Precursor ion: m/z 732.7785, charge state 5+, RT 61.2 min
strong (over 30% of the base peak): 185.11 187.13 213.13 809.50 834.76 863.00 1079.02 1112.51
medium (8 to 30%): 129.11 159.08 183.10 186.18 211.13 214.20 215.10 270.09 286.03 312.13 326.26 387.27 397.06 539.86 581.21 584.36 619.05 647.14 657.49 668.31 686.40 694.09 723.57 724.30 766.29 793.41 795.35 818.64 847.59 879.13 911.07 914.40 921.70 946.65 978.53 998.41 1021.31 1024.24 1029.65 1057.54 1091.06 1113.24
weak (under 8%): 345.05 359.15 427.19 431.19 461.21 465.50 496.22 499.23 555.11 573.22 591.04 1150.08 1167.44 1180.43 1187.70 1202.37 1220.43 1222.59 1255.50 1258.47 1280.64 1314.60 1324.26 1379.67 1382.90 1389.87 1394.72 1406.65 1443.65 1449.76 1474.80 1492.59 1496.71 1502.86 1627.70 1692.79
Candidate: IVITGDADIDHDQVLVQAIKEAKEQHPDM(+15.99)SVTK [confident]
Mass error: +1.3 ppm; Matched intensity: 37%; Order taken from the database: I1-V2, G5-I9, D12-V14, L15-V16, I19-E21, A22-K23, E24-Q25, P27-D28, M29-K33
Labelled peaks: 581.21 y5, 793.41 y7, 1187.70 y10, 694.09 y12++, 879.13 y15++, 914.40 y16++, 978.53 y17++, 723.57 y19+++, 1255.50 y22++, 1324.26 y23++, 921.70 y24+++, 1079.02 y29+++, 1112.51 y30+++, 1150.08 y31+++, 213.13 b2, 326.26 b3, 427.19 b4, 911.07 b25+++, 129.11 y1-H2O, 185.11 a2, 1021.31 y27+++ or b28-H2O+++

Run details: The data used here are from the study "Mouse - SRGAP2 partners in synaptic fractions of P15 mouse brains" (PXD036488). Sampled organism(s): Mus musculus. The sample: strain: Swiss; material: brain synaptic membrane fraction; time: postnatal day 15; extract: co-immunoprecipitation, on-bead tryptic digest. Peptides were produced with trypsin as the protease. The measurements used Orbitrap Fusion as the mass spectrometer and HCD for fragmentation. Low-resolution MS/MS; allow 0.5 m/z on fragment masses.